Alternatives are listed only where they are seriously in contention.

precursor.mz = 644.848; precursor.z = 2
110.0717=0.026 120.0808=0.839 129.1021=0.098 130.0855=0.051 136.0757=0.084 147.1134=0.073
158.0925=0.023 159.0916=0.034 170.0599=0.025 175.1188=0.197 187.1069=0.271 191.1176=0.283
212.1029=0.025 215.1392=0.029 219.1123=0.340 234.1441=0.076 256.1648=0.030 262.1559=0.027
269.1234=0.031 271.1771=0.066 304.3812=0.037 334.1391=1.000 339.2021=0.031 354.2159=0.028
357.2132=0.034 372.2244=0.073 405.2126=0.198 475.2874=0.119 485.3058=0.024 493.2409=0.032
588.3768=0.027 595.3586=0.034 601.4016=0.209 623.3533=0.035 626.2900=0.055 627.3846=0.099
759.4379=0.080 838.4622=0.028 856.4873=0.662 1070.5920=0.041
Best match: FADVPNGLGAISK
Reliability: weak, 45%
Competing matches: FADVPNGLGALSK (weak, 45%); FADVPNGLAAVSK (very weak, 5%)
Precursor neutral mass: 1287.681 Da
Annotation (best match):
| m/z | ion |
|---|---|
| 120.0808 | F immonium |
| 129.1021 | y1-H2O |
| 130.0855 | y1-NH3 |
| 147.1134 | y1 |
| 191.1176 | a2 |
| 212.1029 | int PN |
| 219.1123 | b2 |
| 234.1441 | y2 |
| 269.1234 | int PNG |
| 334.1391 | b3 |
| 475.2874 | y5 |
| 588.3768 | y6 |
| 626.2900 | b6-H2O |
| 627.3846 | y7-H2O |
| 759.4379 | y8 |
| 856.4873 | y9 |
| 1070.5920 | y11 |

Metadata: The sample was prepared from Prorocentrum donghaiense. Conditions of this sample: material: cells (field phytoplankton); setting: coastal sea, dinoflagellate bloom area; extract: tryptic peptides, high-pH reversed-phase fraction. enzyme=trypsin. Acquisition details: instrument Q Exactive HF, fragmentation HCD.